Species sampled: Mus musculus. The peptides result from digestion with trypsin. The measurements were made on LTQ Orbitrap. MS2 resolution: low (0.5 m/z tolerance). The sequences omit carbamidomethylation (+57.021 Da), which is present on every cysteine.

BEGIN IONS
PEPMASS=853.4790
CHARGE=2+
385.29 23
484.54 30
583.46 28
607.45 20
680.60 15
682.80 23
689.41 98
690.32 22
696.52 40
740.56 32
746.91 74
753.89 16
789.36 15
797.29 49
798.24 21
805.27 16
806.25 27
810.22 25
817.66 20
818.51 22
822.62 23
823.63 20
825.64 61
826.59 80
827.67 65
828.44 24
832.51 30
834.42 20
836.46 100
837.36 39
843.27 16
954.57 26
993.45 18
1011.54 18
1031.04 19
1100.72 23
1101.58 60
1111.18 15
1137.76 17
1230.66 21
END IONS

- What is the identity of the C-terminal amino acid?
  Arginine, written R.

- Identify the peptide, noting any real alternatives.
  ITDFEFKELVVLPR (confident)

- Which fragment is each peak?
  385.29: y(3)
484.54: y(4)
583.46: y(5)
696.52: y(6)
797.29: y(13)++
825.64: y(7)
993.45: b(8)-NH3
1100.72: y(9)

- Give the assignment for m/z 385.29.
  m/z 385.29: y(3), the last 3 residues (LPR), charge 1+.

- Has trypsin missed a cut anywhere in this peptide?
  Missed after K7; count 1.